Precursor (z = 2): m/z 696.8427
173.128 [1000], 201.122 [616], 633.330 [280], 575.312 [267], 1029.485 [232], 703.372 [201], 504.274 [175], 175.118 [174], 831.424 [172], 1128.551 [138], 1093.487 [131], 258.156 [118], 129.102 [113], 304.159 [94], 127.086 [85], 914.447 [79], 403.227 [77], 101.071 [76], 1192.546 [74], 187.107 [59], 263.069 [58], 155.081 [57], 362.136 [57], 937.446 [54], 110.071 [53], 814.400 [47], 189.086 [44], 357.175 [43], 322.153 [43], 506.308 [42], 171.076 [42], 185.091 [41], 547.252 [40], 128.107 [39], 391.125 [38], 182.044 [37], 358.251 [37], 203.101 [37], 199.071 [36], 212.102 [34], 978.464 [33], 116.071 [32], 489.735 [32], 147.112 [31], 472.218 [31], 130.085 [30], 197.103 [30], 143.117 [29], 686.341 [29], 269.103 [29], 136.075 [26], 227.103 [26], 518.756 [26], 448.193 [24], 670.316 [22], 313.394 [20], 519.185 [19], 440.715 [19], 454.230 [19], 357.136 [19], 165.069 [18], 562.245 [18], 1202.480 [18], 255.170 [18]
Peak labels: 175.118: y1; 304.159: y2; 403.227: y3; 504.274: y4; 575.312: y5; 703.372: y6; 831.424: y7; 978.464: y8; 489.735: y8(2+); 1093.487: y9; 547.252: y9(2+); 1192.546: y10; 201.122: b2; 562.245: b5; 686.341: y6-NH3; 814.400: y7-NH3; 1029.485: y9-CH4SO; 1128.551: y10-CH4SO; 173.128: a2; 263.069: DM[+15.9949] internal; 362.136: VDM[+15.9949] internal; 391.125: DM[+15.9949]Q internal; 519.185: DM[+15.9949]QQ internal; 101.071: imm(Q)
Interpretation: TVVDM[+15.9949]QQATVER 99%
PTMs: oxidation on M5
Precursor error: -0.5 ppm
Share of listed intensity explained: 67%
Cleavages seen: 10 of 11
Observed mass: 1391.671 Da
Order taken from the database: T1-V2

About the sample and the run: Proteins were proteolysed with trypsin. Note that the instrument was Q Exactive. Note that fragments of known charge are reported as if singly charged.